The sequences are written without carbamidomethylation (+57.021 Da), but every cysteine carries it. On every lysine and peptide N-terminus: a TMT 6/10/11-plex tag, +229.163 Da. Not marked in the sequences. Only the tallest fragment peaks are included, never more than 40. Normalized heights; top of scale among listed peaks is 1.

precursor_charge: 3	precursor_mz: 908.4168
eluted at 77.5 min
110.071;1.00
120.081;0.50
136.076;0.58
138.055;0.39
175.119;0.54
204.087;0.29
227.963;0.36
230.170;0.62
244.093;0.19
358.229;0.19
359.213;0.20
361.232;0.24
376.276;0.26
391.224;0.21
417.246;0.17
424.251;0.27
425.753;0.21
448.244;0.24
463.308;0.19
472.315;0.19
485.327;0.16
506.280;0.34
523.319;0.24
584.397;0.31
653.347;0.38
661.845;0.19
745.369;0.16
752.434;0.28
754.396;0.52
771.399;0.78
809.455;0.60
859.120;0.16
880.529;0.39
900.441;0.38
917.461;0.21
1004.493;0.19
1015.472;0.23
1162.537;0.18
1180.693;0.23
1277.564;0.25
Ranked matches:
  EFFTYSANEQDFDEPQELER (0.99)
Modifications: only the fixed ones | Formula: C118[13C]4H172N27[15N]O43 | Calculated monoisotopic mass: 2722.2238 Da | Order not shown by the fragments: A7-Q10, P15-E17, L18-E19
Identified fragments: 120.081 immonium F | 136.076 immonium Y | 175.119 y1 | 230.170 tag ion | 244.093 internal NE | 359.213 b1 | 417.246 y3 | 506.280 b2 | 653.347 b3 | 754.396 b4 | 771.399 y6 | 900.441 y7 | 917.461 b5 | 1004.493 b6 | 1015.472 y8 | 1162.537 y9 | 1277.564 y10

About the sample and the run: Taxonomy: Drosophila melanogaster. Experimental condition: material: embryos; time: 18-24 h after egg laying; extract: anti-HA immunoprecipitation; mixed conditions: BRWD3-HA IP and Oregon-R control IP, 3 replicates each. Digest: trypsin. Tandem mass spectra were obtained on Orbitrap Fusion by means of HCD fragmentation.